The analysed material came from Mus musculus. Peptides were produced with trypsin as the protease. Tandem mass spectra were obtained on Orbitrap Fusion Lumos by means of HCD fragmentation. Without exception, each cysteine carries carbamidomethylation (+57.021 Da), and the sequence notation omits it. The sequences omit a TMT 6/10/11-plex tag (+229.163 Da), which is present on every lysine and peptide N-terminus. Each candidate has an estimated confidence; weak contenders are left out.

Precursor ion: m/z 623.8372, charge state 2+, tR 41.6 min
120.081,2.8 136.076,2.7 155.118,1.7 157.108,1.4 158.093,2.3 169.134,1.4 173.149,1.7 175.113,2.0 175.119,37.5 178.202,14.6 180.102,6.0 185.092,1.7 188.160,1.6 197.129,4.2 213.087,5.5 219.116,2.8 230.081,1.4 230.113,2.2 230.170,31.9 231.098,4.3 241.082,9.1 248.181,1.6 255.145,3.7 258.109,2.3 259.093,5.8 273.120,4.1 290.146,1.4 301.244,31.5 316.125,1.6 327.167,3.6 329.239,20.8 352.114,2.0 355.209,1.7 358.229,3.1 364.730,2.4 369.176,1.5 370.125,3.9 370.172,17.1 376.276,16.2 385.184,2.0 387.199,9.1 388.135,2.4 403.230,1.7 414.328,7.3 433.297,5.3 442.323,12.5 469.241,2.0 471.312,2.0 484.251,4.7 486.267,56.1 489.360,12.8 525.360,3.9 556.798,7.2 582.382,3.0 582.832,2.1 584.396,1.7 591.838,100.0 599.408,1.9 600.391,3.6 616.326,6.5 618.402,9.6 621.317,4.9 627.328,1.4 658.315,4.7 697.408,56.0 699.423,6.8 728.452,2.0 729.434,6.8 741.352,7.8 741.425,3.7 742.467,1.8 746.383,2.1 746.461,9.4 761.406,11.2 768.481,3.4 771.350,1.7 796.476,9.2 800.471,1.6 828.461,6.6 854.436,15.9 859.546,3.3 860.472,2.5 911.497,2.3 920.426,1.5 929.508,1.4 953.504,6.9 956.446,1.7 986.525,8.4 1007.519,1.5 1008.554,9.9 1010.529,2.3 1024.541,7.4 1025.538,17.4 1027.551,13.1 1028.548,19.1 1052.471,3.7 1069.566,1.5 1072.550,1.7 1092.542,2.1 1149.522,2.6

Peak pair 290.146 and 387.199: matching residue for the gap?
Measured gap 97.053 versus residue mass 97.053: a match to proline (P).

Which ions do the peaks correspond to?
{"175.119": "y1 +R", "290.146": "y2 +D", "387.199": "y3 +P", "486.267": "y4 +V", "658.315": "y6 +GD", "329.239": "b1 +V", "442.323": "b2 +L", "761.406": "b5 +M(+15.99)GD", "860.472": "b6 +V", "1072.550": "b8 +PD", "157.108": "y1-H2O", "158.093": "y1-NH3", "273.120": "y2-NH3", "370.172": "y3-NH3", "469.241": "y4-NH3", "741.352": "y7-CH4SO", "854.436": "y8-CH4SO", "525.360": "b3-CH4SO", "582.382": "b4-CH4SO", "697.408": "b5-CH4SO", "796.476": "b6-CH4SO", "1008.554": "b8-CH4SO", "301.244": "a1", "414.328": "a2", "591.838": "precursor-CH4SO++", "369.176": "int(GDVP)", "230.170": "cleaved tag"}

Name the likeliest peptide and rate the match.
VLM(+15.99)GDVPDR, secure, 99%

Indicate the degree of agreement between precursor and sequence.
The calculated m/z is 623.8368, so the error is +0.7 ppm.

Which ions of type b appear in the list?
b1, b2, b5, b6 and b8.